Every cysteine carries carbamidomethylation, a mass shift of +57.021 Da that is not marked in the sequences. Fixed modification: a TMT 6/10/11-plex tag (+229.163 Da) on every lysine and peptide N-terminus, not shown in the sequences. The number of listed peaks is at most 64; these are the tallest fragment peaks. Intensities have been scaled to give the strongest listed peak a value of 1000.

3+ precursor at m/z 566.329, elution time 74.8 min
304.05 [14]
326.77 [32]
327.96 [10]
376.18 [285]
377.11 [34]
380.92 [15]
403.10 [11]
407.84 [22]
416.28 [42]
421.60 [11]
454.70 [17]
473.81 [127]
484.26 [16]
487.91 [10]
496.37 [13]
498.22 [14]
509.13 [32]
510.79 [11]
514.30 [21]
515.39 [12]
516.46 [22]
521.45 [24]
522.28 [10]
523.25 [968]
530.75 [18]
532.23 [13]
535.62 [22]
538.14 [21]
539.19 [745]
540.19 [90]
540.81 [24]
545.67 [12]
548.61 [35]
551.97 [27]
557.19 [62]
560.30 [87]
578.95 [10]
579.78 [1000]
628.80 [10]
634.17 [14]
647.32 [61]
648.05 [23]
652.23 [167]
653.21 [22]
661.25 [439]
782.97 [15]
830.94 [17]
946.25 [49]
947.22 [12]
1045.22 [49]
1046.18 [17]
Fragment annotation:
376.18 → y1+ +K
539.19 → y2+ +Y
652.23 → y3+ +I
326.77 → y3++
946.25 → b7+
473.81 → b7++
1045.22 → b8+ +V
523.25 → b8++
579.78 → b9++ +I
661.25 → b10++ +Y
514.30 → b8-H2O++
560.30 → precursor-H2O+++
377.11 → y1+ isotope
540.19 → y2+ isotope
653.21 → y3+ isotope
947.22 → b7+ isotope
1046.18 → b8+ isotope
Peptide matches:
  SVVNMADVIYK	99%
Formula: C71[13C]8H131N15[15N]2O21S
Monoisotopic mass: 1695.9635 Da
Bond coverage: 4 of 10
Protein match: Disintegrin and metalloproteinase domain-containing protein 22 (Adam22, Q9R1V6)
Position in protein: 266-276
Protein's organism: Mus musculus
Residues whose order the peaks leave open: S1-D7

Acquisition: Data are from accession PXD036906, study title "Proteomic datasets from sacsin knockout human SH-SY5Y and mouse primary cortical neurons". The sample is from Mus musculus. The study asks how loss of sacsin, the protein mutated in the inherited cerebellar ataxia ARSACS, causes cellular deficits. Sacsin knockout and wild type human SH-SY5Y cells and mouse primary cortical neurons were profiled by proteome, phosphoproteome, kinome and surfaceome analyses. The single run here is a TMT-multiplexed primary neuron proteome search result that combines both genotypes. For digestion, trypsin was used. Which fragmentation method? CID. Fragment tolerance: 0.5 m/z.